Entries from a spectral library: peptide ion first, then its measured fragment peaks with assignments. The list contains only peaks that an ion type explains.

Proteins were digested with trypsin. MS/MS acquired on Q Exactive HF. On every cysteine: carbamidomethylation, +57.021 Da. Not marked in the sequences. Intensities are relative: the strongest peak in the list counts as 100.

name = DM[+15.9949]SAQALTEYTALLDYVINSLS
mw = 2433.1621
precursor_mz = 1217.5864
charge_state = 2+
201.123 / 18.8 [y2-H2O]
202.081 / 26.7 [int. NS]
219.133 / 13.4 [y2]
228.134 / 37.5 [int. IN]
251.101 / 13.3 [int. DY-CO]
263.069 / 80.0 [b2]
263.137 / 11.6 [int. YV]
279.096 / 71.8 [int. DY]
297.155 / 70.4 [int. INS-H2O]
315.165 / 100.0 [int. INS]
332.089 / 29.2 [b3-H2O]
342.201 / 33.7 [int. LLD]
350.099 / 30.4 [b3]
378.164 / 50.9 [int. DYV]
392.180 / 36.9 [int. LDY]
403.127 / 56.1 [b4-H2O]
413.240 / 12.2 [int. ALLD]
420.212 / 12.7 [y4]
421.137 / 17.9 [b4]
491.248 / 63.3 [int. LDYV]
515.281 / 13.1 [y5-H2O]
533.290 / 18.4 [y5]
549.197 / 39.3 [b5]
556.232 / 17.3 [b6-CH4SO]
602.225 / 41.7 [b6-H2O]
620.232 / 89.3 [b6]
715.304 / 14.4 [b7-H2O]
733.320 / 75.1 [b7]
817.352 / 12.4 [b8-NH3]
834.351 / 16.8 [b8]
945.404 / 18.9 [b9-H2O]
963.403 / 34.5 [b9]
1108.470 / 14.2 [b10-H2O]
1126.474 / 35.6 [b10]
1280.524 / 12.2 [b12-H2O]
1298.567 / 17.3 [b12]
1411.631 / 17.7 [b13]
$$$$
Match confidence: 99%

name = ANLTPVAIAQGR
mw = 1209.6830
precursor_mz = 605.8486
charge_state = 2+
175.119 / 7.9 [y1]
186.087 / 36.7 [b2]
215.138 / 8.8 [int. LT]
299.171 / 8.6 [b3]
383.191 / 6.5 [b4-NH3]
615.357 / 20.7 [y6]
811.476 / 100.0 [y8]
912.523 / 12.4 [y9]
$$$$
Match confidence: 99%

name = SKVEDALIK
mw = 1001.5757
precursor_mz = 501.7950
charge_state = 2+
157.133 / 5.6 [int. AL-CO]
185.129 / 4.3 [int. AL]
187.071 / 2.3 [int. DA]
198.123 / 12.6 [b2-H2O]
199.107 / 7.7 [b2-NH3]
201.123 / 5.3 [int. VE-CO]
216.134 / 53.3 [b2]
229.118 / 6.7 [int. VE]
242.186 / 4.4 [y2-H2O]
245.077 / 2.2 [int. ED]
260.196 / 29.0 [y2]
297.192 / 12.5 [b3-H2O]
300.155 / 13.1 [int. DAL]
315.202 / 22.2 [b3]
316.113 / 21.7 [int. EDA]
344.144 / 11.9 [int. VED]
373.282 / 6.6 [y3]
413.239 / 4.2 [int. DALI]
415.182 / 22.7 [int. VEDA]
426.235 / 2.0 [b4-H2O]
429.197 / 22.6 [int. EDAL]
444.319 / 19.6 [y4]
458.278 / 8.0 [y8++]
559.269 / 4.6 [b5]
559.347 / 10.3 [y5]
630.309 / 8.1 [b6]
670.371 / 2.7 [y6-H2O]
688.385 / 43.5 [y6]
725.380 / 6.5 [b7-H2O]
743.390 / 17.2 [b7]
787.455 / 100.0 [y7]
$$$$
Match confidence: 99%

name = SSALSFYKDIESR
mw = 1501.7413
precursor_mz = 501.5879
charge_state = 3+
175.070 / 28.0 [b2]
175.118 / 23.4 [y1]
228.097 / 41.5 [b3-H2O]
262.150 / 66.7 [y2]
504.276 / 22.9 [y4]
572.781 / 23.8 [y9++]
619.303 / 98.0 [y5]
747.401 / 40.7 [y6]
910.464 / 100.0 [y7]
1144.557 / 33.6 [y9]
$$$$
Match confidence: 99%